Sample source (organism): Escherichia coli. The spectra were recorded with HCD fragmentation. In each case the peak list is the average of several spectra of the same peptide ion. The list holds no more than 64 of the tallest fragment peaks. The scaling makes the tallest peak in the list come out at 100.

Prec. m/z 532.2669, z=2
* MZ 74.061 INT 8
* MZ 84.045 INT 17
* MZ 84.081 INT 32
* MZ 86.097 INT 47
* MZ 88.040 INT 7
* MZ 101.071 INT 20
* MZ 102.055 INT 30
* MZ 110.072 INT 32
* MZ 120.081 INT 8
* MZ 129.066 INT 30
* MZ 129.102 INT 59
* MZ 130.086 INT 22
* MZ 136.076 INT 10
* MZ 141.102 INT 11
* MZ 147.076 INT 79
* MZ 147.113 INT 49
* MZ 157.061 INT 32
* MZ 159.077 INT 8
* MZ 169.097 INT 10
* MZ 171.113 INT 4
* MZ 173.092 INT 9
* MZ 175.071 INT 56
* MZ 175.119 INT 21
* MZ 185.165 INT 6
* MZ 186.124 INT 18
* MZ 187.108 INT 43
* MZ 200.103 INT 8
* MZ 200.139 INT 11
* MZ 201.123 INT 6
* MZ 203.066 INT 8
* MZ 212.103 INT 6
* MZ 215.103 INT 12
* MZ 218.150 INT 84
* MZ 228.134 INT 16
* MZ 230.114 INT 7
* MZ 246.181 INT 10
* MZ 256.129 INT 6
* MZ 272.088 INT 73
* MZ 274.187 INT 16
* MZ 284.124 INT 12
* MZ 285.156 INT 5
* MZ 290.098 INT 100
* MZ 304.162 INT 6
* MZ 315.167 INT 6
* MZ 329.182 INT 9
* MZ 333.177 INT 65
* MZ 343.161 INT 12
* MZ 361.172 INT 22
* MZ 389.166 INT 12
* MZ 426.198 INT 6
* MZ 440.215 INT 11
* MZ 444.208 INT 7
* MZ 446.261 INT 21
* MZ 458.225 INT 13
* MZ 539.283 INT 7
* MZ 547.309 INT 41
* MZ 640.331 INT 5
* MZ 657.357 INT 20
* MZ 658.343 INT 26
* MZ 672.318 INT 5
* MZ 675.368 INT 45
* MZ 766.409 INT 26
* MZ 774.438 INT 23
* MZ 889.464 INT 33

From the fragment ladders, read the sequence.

With m/z 532.2669 and charge 2+, the precursor has a neutral mass of 1062.519 Da.

y ladder (C-terminus first), start = water + proton (19.018):
y1 147.113: +128.095 = K
y2 218.150: +71.037 = A
y3 333.177: +115.027 = tentatively D
y4 446.261: +113.084 = L/I
y5 547.309: +101.048 = T
y6 675.368: +128.059 = Q
y7 774.438: +99.070 = V
y8 889.464: +115.026 = D
Step from the final y ion to the whole peptide (MH+): 174.06 = maybe A + C, or S + S; order not shown

From the N-terminus, the b series, with one proton (1.007) as its origin:
b2 175.071: +174.064 = maybe A + C, or S + S; order not shown
b3 290.098: +115.027 = D
b4 389.166: +99.068 = V

From these steps alone: <gap 174.064>DVQTL<gap 115.027>AK. Mass does not tell L from I, so L stands for either.

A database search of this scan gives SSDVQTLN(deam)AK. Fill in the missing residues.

SS weighs 174.064, for the gap of 174.064.
N(deam) weighs 115.027, for the gap of 115.027.
Calculated mass 1062.519 Da; observed 1062.519 Da.

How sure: near certain, 99%
What each peak is:
mz,ion
74.061,Imm-T
84.045,Imm-Q-NH3
84.081,Imm-K-NH3
86.097,Imm-L/I
88.040,Imm-D
101.071,Imm-Q
129.102,y1-H2O
130.086,y1-NH3
147.076,a2
147.113,y1
157.061,b2-H2O
175.071,b2
187.108,int DV-CO
200.139,y2-H2O
201.123,y2-NH3
203.066,int SD
212.103,int QT-H2O
215.103,int DV
218.150,y2
228.134,int VQ
230.114,int QT
272.088,b3-H2O
290.098,b3
315.167,y3-H2O
329.182,y6-H2O^2+
333.177,y3
343.161,int DVQ
361.172,a4
389.166,b4
444.208,int DVQT
446.261,y4
458.225,int QTLN(deam)
547.309,y5
657.357,y6-H2O
658.343,y6-NH3
675.368,y6
774.438,y7
889.464,y8